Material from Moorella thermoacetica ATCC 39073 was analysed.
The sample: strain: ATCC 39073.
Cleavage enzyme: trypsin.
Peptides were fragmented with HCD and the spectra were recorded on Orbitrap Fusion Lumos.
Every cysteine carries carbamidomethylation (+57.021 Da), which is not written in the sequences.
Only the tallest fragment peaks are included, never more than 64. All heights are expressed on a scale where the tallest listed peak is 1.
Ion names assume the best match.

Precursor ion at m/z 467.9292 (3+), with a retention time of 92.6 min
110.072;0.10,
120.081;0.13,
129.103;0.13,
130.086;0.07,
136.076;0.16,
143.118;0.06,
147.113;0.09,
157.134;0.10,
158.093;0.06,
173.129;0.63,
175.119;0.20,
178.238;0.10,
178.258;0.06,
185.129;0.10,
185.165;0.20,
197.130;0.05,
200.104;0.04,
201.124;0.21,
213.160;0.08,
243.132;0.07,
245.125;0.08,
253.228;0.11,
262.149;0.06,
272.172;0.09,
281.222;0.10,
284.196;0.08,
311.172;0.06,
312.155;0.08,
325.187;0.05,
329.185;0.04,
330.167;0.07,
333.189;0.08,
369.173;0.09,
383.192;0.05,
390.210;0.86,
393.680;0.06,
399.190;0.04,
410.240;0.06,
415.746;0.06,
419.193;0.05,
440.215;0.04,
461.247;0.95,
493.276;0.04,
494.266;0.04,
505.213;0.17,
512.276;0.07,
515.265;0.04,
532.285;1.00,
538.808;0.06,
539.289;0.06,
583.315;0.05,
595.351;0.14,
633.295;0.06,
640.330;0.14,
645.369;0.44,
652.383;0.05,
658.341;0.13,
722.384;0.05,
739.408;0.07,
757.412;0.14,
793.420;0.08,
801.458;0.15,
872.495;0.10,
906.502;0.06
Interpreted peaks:
ion	m/z
y1	175.119
y2	262.149
y3	333.189
y4	390.210
y5	461.247
y6	532.285
y7	645.369
y9	801.458
y10	872.495
b2	201.124
b3	330.167
b7	658.341
b8	757.412
y1-NH3	158.093
y2-NH3	245.125
b3-H2O	312.155
b4-H2O	399.190
b5-H2O	512.276
b6-H2O	583.315
b7-H2O	640.330
a2	173.129
LA-CO internal	157.134
LA internal	185.129
VL-CO internal	185.165
AAG internal	200.104
VL internal	213.160
LE internal	243.132
VLA internal	284.196
SLAG internal	329.185
Rank 1: SLESLAGVLAAGASR
How sure: firm, 99%
Other candidates: none found
Chemical formula: C59H104N18O21
Calculated monoisotopic mass: 1400.7623 Da
Precursor error: +2.4 ppm
Order not fixed by the main ion series: S1-L2, S4-L5